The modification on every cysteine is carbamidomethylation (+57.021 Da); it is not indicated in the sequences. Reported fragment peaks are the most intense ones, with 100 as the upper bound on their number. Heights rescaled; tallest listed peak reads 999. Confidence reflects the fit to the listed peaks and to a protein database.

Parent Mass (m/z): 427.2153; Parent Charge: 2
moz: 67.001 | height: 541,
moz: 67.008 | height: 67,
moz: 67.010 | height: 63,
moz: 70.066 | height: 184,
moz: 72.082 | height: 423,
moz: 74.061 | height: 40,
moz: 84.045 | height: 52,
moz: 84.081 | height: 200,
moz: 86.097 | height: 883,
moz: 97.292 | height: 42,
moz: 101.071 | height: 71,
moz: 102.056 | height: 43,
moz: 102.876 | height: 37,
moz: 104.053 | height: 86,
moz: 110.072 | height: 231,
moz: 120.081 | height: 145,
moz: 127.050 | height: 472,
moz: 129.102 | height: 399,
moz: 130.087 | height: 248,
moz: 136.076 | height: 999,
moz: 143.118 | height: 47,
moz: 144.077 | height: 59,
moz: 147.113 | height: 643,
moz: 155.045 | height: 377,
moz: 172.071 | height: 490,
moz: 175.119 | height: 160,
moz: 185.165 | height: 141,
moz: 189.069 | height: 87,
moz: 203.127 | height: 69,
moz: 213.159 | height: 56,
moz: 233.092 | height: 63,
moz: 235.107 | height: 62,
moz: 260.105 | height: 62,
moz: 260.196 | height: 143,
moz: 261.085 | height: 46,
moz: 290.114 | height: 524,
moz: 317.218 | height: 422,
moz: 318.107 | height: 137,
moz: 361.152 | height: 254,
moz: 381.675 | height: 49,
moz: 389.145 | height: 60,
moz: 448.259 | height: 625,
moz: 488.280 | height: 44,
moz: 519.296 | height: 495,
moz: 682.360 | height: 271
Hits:
* GNYAMGLK, firm, 99%
Molecular formula: C37H60N10O11S
Calculated monoisotopic mass: 852.4164 Da
Error: -0.4 ppm
Intensity explained: 64%
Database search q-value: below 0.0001
From protein: Large ribosomal subunit protein uL5 (rplE, B8H4E6)
Location: 132-139
Stretches of unproven order: G1-N2
Ion assignments:
- 84.081: immonium K-NH3
- 86.097: immonium L/I
- 104.053: immonium M
- 129.102: y_1-H2O
- 130.087: y_1-NH3
- 136.076: immonium Y
- 144.077: a_2
- 147.113: y_1
- 155.045: b_2-NH3
- 172.071: b_2
- 189.069: internal MG
- 235.107: internal YA
- 260.105: internal AMG
- 260.196: y_2
- 317.218: y_3
- 318.107: b_3-NH3
- 389.145: b_4-NH3
- 448.259: y_4
- 519.296: y_5
- 682.360: y_6

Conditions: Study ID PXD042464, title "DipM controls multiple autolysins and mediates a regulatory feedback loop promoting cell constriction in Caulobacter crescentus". The material is from Caulobacter vibrioides. The digesting enzyme was trypsin. The peptide ions were fragmented by HCD; the mass spectrometer was Q Exactive Plus.